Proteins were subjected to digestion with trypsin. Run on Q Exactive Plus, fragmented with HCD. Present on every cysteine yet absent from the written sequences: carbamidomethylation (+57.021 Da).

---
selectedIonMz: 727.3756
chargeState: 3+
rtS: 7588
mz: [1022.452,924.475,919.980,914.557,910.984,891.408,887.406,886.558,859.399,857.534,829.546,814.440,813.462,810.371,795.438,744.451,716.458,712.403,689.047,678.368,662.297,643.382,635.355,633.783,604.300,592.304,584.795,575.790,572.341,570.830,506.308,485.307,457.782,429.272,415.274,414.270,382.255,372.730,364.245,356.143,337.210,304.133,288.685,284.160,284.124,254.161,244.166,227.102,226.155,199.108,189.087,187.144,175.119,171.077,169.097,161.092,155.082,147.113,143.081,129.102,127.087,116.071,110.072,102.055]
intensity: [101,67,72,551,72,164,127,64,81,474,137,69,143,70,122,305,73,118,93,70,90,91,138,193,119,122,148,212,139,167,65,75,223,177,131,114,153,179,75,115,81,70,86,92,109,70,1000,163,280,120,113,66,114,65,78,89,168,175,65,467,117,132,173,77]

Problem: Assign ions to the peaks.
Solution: immonium E 102.06 | int GP-CO 127.09 | y1-H2O 129.10 | y1 147.11 | int GP 155.08 | int PA 169.10 | int PE-CO 199.11 | b2 226.16 | int PE 227.10 | y2 244.17 | int PR 254.16 | int GPE 284.12 | b5++ 288.69 | b6++ 337.21 | int PEE 356.14 | b3-H2O 364.25 | b7++ 372.73 | b3 382.26 | y4 414.27 | b8++ 429.27 | b9++ 457.78 | y5 485.31 | b10++ 506.31 | b11++ 570.83 | y6 572.34 | y12-H3PO4++ 584.80 | y12++ 633.78 | b12++ 635.36 | y7 643.38 | y13++ 662.30 | y8-H3PO4 712.40 | a7 716.46 | b7 744.45 | y8 810.37 | a8 829.55 | b8 857.53 | a9 886.56 | b9 914.56 | y10-H2O 1022.45

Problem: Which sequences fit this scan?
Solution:
#1 KPRPPPALGPEETS[Phospho]ASAGLPK, probable

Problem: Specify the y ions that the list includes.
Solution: y1, y2, y4, y5, y6, y7, y8, y12 and y13.

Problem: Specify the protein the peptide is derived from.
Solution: Protein SET (SET, Q01105), residues 15 to 35.